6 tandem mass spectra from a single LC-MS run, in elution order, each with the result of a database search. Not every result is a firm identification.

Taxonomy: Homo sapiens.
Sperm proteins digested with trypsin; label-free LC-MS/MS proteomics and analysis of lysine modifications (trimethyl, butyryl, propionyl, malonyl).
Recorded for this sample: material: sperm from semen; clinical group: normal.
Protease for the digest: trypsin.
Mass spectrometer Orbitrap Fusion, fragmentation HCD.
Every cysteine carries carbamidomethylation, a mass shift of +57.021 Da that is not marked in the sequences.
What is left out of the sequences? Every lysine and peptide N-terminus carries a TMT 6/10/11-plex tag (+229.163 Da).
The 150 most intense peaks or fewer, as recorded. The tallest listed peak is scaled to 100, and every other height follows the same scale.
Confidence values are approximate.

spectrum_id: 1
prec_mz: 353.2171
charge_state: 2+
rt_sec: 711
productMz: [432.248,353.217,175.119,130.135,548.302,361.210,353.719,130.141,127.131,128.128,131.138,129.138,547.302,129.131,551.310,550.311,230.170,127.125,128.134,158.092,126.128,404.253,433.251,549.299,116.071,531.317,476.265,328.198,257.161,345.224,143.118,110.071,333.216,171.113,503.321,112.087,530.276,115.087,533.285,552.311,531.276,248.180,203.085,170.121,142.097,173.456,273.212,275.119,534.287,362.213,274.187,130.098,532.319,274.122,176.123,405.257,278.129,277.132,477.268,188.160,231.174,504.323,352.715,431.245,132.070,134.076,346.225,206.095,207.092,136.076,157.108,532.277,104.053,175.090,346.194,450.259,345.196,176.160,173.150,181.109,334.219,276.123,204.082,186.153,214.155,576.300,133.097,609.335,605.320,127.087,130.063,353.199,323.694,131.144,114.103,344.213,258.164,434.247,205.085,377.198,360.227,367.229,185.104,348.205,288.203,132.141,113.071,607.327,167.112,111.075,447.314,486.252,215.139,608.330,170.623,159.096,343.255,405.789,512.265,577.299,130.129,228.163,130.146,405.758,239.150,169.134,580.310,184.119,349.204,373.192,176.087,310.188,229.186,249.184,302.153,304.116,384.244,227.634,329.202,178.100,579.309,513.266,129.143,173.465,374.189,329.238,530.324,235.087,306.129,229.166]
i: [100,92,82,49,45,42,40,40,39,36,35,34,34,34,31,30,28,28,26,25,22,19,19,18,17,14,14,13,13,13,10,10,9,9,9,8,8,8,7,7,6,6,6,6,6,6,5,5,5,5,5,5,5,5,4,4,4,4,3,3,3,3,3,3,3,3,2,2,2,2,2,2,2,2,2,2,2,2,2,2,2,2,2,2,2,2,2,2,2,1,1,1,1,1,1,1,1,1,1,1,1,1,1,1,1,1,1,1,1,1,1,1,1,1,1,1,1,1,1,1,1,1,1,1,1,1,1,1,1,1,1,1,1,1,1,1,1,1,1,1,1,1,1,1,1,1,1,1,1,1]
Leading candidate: unassigned

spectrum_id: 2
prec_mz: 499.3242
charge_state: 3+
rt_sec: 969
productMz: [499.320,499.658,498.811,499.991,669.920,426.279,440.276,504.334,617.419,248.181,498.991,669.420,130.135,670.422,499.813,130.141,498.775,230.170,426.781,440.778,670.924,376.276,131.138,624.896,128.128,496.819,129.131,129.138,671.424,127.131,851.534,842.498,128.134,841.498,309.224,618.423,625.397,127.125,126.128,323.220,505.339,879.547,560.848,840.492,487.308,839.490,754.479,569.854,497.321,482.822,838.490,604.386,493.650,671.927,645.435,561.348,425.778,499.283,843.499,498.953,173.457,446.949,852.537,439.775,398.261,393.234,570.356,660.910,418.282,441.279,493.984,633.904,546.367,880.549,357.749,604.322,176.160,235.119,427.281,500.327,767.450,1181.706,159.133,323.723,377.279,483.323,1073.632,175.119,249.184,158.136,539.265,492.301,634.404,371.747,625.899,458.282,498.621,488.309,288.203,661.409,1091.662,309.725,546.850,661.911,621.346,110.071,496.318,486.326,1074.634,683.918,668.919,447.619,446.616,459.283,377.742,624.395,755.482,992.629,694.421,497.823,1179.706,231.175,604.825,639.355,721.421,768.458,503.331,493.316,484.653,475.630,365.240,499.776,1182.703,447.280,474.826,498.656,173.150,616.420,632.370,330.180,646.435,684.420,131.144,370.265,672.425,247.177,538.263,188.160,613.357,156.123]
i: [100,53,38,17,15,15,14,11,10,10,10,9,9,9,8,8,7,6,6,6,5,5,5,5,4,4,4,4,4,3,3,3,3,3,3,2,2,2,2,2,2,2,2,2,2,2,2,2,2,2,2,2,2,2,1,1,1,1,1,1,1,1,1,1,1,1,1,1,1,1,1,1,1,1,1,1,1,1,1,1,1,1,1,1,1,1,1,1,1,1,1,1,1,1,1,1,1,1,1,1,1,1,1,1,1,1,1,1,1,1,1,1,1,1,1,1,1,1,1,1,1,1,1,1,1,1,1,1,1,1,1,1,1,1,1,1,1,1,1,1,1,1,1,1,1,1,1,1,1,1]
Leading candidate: no confident match

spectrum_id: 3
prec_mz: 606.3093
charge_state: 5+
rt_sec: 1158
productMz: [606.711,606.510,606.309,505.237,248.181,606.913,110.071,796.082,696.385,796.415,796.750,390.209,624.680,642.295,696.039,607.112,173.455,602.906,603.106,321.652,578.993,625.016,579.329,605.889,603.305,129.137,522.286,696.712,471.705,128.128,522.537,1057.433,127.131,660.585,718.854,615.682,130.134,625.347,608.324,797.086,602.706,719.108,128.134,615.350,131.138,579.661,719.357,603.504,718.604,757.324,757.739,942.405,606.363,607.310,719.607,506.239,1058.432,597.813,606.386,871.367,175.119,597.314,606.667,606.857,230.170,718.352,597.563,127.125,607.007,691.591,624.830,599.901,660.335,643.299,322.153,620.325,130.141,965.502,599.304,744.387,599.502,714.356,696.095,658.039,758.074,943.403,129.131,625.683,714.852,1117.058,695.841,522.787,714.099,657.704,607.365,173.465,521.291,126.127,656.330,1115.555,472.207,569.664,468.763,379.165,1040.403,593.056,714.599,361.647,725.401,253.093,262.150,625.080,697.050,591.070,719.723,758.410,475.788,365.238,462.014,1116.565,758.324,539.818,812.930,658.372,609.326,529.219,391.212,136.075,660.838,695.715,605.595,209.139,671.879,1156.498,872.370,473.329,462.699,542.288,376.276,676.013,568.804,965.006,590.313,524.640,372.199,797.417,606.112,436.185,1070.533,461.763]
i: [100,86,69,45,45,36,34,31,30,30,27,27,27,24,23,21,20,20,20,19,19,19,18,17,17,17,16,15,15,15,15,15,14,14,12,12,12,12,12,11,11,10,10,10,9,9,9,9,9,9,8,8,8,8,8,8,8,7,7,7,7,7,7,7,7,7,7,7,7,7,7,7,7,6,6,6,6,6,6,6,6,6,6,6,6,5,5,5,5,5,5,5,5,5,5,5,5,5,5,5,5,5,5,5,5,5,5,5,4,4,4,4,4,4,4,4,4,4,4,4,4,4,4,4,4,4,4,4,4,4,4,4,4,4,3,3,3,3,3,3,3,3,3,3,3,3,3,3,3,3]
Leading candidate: no peptide assigned

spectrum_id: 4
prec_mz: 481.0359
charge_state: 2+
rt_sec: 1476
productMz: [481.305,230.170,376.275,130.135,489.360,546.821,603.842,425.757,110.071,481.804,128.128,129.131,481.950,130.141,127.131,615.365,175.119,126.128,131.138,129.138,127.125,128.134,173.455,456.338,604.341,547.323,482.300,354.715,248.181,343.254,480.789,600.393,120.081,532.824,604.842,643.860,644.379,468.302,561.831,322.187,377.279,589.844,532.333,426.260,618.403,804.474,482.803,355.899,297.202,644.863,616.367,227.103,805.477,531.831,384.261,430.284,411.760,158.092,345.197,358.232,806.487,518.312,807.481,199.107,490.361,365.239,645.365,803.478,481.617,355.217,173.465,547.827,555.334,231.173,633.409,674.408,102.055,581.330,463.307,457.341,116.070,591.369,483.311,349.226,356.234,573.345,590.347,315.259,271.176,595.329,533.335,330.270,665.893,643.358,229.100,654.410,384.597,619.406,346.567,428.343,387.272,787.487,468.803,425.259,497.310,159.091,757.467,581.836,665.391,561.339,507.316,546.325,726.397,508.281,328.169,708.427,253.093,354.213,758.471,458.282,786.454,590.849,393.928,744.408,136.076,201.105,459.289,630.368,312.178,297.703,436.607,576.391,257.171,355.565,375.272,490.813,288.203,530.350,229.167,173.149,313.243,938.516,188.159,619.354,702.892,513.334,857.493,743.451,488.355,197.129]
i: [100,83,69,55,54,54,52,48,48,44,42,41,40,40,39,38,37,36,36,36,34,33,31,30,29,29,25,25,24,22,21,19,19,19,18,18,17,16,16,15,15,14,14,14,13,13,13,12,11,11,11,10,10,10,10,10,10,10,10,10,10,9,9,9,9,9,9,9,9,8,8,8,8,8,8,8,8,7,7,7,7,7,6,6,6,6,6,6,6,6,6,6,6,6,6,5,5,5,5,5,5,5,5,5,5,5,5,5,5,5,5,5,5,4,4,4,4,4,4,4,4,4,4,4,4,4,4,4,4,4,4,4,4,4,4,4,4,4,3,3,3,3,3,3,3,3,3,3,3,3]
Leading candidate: no peptide assigned

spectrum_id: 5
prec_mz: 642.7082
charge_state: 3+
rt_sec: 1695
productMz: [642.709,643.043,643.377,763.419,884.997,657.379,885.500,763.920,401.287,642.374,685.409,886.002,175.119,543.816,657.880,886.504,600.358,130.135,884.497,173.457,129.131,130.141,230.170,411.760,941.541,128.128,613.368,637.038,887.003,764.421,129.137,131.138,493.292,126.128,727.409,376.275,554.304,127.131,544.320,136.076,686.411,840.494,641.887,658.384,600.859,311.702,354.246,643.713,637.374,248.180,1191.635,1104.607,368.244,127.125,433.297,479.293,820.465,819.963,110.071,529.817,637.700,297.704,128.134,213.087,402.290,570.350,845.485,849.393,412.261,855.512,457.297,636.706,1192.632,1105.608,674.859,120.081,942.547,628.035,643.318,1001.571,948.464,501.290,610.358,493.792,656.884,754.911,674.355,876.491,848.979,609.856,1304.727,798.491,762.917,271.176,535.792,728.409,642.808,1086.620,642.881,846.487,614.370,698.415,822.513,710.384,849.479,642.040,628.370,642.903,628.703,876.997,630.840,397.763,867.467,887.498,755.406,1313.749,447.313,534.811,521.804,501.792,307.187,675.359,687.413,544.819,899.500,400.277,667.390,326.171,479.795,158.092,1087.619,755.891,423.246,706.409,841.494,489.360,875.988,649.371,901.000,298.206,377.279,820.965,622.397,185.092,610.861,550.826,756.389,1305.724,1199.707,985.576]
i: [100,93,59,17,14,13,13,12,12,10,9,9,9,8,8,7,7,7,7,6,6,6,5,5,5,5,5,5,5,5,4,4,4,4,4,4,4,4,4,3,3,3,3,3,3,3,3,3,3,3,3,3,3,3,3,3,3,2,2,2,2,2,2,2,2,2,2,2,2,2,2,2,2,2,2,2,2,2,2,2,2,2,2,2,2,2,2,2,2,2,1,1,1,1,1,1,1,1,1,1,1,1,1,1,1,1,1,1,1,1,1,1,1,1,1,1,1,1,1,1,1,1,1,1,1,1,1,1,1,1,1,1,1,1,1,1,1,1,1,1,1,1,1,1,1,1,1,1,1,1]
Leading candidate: no confident match

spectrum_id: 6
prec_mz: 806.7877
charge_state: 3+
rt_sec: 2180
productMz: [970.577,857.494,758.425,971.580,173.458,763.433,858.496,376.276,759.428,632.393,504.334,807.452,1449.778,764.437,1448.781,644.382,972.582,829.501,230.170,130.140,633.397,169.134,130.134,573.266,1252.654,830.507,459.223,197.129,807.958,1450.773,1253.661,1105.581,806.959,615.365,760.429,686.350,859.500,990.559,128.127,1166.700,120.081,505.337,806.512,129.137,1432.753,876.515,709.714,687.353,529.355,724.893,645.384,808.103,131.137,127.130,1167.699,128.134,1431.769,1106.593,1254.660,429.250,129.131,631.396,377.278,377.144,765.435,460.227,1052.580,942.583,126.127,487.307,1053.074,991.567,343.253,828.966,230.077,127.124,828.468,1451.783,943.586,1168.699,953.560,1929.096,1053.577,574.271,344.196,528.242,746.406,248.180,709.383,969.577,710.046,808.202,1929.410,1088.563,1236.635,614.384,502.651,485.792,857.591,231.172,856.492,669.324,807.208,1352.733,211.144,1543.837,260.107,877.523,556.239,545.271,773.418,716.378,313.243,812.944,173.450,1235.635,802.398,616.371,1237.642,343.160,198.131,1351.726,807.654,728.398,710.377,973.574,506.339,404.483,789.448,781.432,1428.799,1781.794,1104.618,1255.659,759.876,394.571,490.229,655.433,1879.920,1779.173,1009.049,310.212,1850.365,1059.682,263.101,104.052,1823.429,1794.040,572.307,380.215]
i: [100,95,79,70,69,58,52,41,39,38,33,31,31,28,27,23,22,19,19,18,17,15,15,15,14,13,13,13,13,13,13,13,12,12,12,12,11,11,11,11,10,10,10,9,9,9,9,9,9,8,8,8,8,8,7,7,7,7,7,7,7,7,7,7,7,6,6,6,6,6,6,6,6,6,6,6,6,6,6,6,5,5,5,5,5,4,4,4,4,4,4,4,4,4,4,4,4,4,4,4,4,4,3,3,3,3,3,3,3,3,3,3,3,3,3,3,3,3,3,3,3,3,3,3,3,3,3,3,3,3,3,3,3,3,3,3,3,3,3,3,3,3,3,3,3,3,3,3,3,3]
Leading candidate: unknown